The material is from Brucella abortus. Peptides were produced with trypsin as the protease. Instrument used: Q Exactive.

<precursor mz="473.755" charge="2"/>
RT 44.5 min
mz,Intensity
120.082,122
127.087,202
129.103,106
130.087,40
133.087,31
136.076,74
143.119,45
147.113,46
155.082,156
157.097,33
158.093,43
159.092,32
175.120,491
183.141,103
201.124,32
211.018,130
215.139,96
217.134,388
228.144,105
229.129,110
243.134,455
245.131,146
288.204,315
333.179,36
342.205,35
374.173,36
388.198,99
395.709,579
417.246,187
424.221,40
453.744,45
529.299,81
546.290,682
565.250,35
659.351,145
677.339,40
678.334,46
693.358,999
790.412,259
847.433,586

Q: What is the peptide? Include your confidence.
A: VGPFEEIR (prob. 99%)

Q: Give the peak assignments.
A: 175.120 y1, 288.204 y2, 417.246 y3, 546.290 y4, 693.358 y5, 790.412 y6, 395.709 y6^2, 847.433 y7, 424.221 y7^2, 157.097 b2, 158.093 y1-NH3, 129.103 a2, 127.087 internal GP-CO, 155.082 internal GP, 215.139 internal EI-CO, 217.134 internal PF-CO, 243.134 internal EI, 245.131 internal PF, 374.173 internal PFE, 120.082 F immonium